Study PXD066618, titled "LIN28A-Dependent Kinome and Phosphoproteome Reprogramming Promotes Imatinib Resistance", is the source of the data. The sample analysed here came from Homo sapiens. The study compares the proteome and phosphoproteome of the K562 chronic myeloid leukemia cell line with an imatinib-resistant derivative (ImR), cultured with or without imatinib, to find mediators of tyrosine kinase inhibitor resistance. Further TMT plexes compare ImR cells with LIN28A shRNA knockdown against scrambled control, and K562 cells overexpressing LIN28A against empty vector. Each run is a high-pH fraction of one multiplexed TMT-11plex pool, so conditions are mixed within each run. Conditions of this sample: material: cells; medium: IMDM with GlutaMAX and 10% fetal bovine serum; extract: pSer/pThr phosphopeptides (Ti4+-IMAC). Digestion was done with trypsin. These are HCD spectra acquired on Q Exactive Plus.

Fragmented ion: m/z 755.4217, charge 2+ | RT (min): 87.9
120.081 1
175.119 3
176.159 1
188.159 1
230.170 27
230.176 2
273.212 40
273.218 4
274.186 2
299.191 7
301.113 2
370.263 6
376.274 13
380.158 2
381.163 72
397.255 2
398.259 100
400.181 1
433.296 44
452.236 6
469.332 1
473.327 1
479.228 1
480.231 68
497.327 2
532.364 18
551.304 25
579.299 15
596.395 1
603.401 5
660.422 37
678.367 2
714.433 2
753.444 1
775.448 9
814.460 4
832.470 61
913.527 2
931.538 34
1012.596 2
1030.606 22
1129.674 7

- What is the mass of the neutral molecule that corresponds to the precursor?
  Neutral mass = 2 × (m/z − 1.00728) = 1508.829 Da.

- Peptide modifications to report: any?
  Yes (a TMT 6/10/11-plex tag on the N-terminus, trioxidation on C1 and a TMT 6/10/11-plex tag on K11).

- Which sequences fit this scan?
  [TMT6plex]-C[Trioxidation]VVVGDGAVGK[TMT6plex] (90%)

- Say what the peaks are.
  381.16 is b1, 480.23 is b2, 832.47 is y7, 433.30 is y2, 660.42 is y5, 931.54 is y8, 230.17 is cleaved tag, 551.30 is a3, 1030.61 is y9, 532.36 is y3, 579.30 is b3, 376.27 is y1, 775.45 is y6, 1129.67 is y10, 452.24 is a2, 603.40 is y4, 814.46 is y7-H2O, 913.53 is y8-H2O, 301.11 is internal GDGA, 678.37 is b4, 1012.60 is y9-H2O

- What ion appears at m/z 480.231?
  The peak at m/z 480.231 belongs to b2, i.e. the first 2 residues (CV), charge 1+.

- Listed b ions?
  b1, b2, b3 and b4.

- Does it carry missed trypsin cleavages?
  No site was missed.